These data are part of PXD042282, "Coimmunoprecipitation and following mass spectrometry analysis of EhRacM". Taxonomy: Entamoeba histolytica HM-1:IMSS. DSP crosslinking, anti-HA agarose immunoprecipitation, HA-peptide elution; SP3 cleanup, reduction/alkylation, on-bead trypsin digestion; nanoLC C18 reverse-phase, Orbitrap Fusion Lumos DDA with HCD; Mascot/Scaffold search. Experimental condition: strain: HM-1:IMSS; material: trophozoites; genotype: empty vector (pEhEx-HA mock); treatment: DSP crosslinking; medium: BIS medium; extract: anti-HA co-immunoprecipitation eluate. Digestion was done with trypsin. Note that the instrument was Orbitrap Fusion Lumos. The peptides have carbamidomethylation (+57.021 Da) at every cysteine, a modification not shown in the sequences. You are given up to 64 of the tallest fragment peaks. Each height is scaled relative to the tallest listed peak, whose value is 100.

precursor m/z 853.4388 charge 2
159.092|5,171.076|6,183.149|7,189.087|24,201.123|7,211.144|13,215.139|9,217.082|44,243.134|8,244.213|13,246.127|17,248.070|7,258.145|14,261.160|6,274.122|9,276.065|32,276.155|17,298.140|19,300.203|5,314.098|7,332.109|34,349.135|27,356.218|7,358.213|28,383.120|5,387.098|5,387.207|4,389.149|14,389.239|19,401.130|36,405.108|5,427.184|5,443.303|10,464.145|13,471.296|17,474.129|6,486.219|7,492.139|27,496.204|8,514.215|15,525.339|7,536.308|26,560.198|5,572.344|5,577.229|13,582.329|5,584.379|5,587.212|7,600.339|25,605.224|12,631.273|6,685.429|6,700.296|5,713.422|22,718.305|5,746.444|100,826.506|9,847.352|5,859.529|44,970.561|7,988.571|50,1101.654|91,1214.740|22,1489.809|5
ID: SEDCILELPLFIEK
Estimated confidence: confident
Modified residues: only the fixed ones
Elemental formula: C77H124N16O25S
Calculated mass: 1704.8644 Da
Mass error: -0.8 ppm
Share of listed intensity explained: 77%
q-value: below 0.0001
Protein's organism: Entamoeba histolytica
Peak identities: 276.155 (y2); 389.239 (y3); 536.308 (y4); 746.444 (y6); 859.529 (y7); 988.571 (y8); 1101.654 (y9); 1214.740 (y10); 1489.809 (y12); 217.082 (b2); 332.109 (b3); 492.139 (b4); 605.224 (b5); 718.305 (b6); 847.352 (b7); 258.145 (y2-H2O); 970.561 (y8-H2O); 314.098 (b3-H2O); 474.129 (b4-H2O); 587.212 (b5-H2O); 700.296 (b6-H2O); 189.087 (a2); 464.145 (a4); 577.229 (a5); 183.149 (internal LP-CO); 211.144 (internal LP); 215.139 (internal LE-CO); 243.134 (internal LE); 246.127 (internal CI-CO); 248.070 (internal DC-CO); 261.160 (internal LF); 274.122 (internal CI); 276.065 (internal DC); 356.218 (internal ILE); 358.213 (internal PLF); 387.098 (internal EDC-H2O); 387.207 (internal CIL); 389.149 (internal DCI); 405.108 (internal EDC); 471.296 (internal LPLF); 600.339 (internal PLFIE)